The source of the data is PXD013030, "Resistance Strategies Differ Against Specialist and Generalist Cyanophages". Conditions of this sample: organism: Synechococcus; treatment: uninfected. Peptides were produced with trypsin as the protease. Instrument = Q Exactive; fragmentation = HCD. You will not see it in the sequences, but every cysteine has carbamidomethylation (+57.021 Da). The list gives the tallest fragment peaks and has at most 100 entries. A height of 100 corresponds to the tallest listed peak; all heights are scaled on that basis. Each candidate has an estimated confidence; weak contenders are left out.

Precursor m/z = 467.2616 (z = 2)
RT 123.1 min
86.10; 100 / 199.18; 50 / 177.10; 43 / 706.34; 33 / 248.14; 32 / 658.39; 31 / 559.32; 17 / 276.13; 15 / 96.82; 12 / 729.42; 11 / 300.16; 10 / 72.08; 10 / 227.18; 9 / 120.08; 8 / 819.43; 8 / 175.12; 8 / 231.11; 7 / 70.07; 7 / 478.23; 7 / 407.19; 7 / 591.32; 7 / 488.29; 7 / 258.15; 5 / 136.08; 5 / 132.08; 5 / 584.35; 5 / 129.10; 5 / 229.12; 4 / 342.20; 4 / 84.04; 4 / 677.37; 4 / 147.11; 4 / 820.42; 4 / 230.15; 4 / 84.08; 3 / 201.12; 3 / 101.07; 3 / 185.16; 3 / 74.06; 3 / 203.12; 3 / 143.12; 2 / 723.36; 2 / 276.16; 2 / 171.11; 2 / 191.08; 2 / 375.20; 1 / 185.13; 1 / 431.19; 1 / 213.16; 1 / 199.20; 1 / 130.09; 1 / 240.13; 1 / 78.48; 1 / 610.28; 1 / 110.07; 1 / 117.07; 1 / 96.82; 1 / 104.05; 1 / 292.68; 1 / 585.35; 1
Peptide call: LLDLAMEK at M+1, probability 0.90
Mods: none
Chemical formula: C41H73N9O13S
Calculated monoisotopic mass: 931.5049 Da
Precursor neutral mass: 932.509 Da (M+1 peak)
Fragment matches: immonium L/I (86.10) | a2+ (199.18) | y6+ (706.34) | internal-DLA (300.16) | b2+ (227.18) | y7+ (819.43) | y4+ (478.23) | y3+ (407.19) | y5+ (591.32) | y2-H2O+ (258.15) | y1-H2O+ (129.10) | internal-LD (229.12) | b3+ (342.20) | immonium E-H2O (84.04) | y1+ (147.11) | immonium K-NH3 (84.08) | internal-LD-CO (201.12) | y2+ (276.16) | internal-LA (185.13) | internal-DLAM (431.19) | y1-NH3+ (130.09) | immonium M (104.05)